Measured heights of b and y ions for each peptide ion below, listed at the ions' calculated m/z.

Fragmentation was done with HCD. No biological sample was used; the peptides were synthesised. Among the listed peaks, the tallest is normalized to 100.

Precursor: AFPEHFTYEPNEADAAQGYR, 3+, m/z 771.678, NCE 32
175.1190[16] [y1]
219.1128[14] [b2]
338.1823[3] [y2]
365.1714[5] [b6++]
395.2037[28] [y3]
445.2082[1] [b4]
523.2623[29] [y4]
582.2671[10] [b5]
594.2994[47] [y5]
596.2731[28] [y11++]
665.3365[72] [y6]
729.3355[16] [b6]
780.3635[100] [y7]
830.3832[11] [b7]
851.4006[72] [y8]
860.3679[1] [b15++]
980.4432[34] [y9]
993.4465[15] [b8]
1047.9612[2] [y18++]
1094.4861[30] [y10]
1122.4891[48] [b9]
1191.5389[30] [y11]
1320.5815[4] [y12]
1333.5848[4] [b11]
1584.6925[1] [y14]
1731.7609[1] [y15]

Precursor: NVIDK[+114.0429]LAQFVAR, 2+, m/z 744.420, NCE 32
175.1190[14] [y1]
214.1186[83] [b2]
246.1561[26] [y2]
327.2027[19] [b3]
345.2245[16] [y3]
442.2296[4] [b4]
492.2929[32] [y4]
523.8089[12] [y8++]
581.3224[14] [y9++]
620.3515[38] [y5]
637.8644[26] [y10++]
684.3675[8] [b5]
687.3986[16] [y11++]
691.3886[100] [y6]
797.4516[6] [b6]
804.4727[75] [y7]
868.4887[3] [b7]
996.5472[1] [b8]
1046.6106[34] [y8]
1143.6157[4] [b9]
1161.6375[91] [y9]
1242.6841[2] [b10]
1274.7216[58] [y10]

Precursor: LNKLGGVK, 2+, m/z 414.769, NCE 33
147.1128[51] [y1]
228.1343[28] [b2]
246.1812[7] [y2]
301.2052[8] [y6++]
303.2027[13] [y3]
356.2292[16] [b3]
358.2267[41] [y7++]
360.2242[82] [y4]
469.3133[8] [b4]
473.3082[100] [y5]
526.3348[1] [b5]
601.4032[84] [y6]
682.4246[4] [b7]
715.4461[72] [y7]

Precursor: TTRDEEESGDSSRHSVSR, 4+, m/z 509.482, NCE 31
175.1190[3] [y1]
203.1026[3] [b2]
262.1510[2] [y2]
302.1403[3] [b5++]
305.8300[4] [y8+++]
363.1795[3] [y10+++]
366.6616[7] [b6++]
392.1902[17] [y11+++]
414.7254[4] [y7++]
431.1829[6] [b7++]
448.2514[4] [y4]
458.2414[40] [y8++]
474.2307[5] [b4]
515.7549[22] [y9++]
544.2656[66] [y10++]
587.7816[100] [y11++]
603.2733[17] [b5]
611.6088[10] [y16+++]
645.2913[17] [y17+++]
652.3029[32] [y12++]
716.8242[5] [y13++]
732.3159[32] [b6]
861.3585[16] [b7]

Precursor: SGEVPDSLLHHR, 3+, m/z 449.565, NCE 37
145.0608[84] [b2]
175.1190[65] [y1]
225.1220[7] [y3++]
274.1034[100] [b3]
281.6641[10] [y4++]
312.1779[52] [y2]
338.2061[3] [y5++]
373.1718[4] [b4]
381.7221[26] [y6++]
439.2356[15] [y7++]
449.2368[86] [y3]
487.7620[64] [y8++]
537.2961[3] [y9++]
562.3209[66] [y4]
675.4049[20] [y5]
762.4370[68] [y6]
877.4639[63] [y7]
974.5167[32] [y8]
1073.5851[3] [y9]